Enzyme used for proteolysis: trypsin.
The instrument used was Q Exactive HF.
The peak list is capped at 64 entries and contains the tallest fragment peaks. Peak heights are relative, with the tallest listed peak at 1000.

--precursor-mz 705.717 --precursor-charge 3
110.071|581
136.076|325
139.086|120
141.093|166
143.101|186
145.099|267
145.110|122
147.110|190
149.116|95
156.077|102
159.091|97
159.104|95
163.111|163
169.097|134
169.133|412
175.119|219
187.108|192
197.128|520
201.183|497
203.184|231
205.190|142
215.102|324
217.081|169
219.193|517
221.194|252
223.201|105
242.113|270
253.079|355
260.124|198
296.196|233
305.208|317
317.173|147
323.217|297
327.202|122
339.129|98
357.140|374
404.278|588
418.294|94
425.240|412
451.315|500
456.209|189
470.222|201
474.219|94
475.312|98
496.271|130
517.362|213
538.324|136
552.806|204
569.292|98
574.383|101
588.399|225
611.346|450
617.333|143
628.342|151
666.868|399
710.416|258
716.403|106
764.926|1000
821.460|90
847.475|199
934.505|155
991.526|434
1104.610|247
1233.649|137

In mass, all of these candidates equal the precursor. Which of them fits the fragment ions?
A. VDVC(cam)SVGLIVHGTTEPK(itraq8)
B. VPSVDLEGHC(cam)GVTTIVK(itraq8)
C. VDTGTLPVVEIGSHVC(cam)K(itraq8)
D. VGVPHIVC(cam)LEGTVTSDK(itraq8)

Result: C, VDTGTLPVVEIGSHVC(cam)K(itraq8). Matched b and y ions per candidate: 2 for A, 3 for B, 17 for C and 2 for D.

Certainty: 0.99
Peak identities:
451.32	y1 +K(itraq8)
611.35	y2 +C(cam)
710.42	y3 +V
847.48	y4 +H
934.51	y5 +S
991.53	y6 +G
496.27	y6^2+
1104.61	y7 +I
552.81	y7^2+
1233.65	y8 +E
617.33	y8^2+
666.87	y9^2+ +V
716.40	y10^2+ +V
764.93	y11^2+ +P
821.46	y12^2+ +L
215.10	b2 +VD
474.22	b5 +TGT
456.21	b5-18
569.29	b6-18
187.11	a2
242.11	int(TGT-18)
260.12	int(TGT)
296.20	int(PVV)
425.24	int(PVVE)
538.32	int(PVVEI)
110.07	immonium H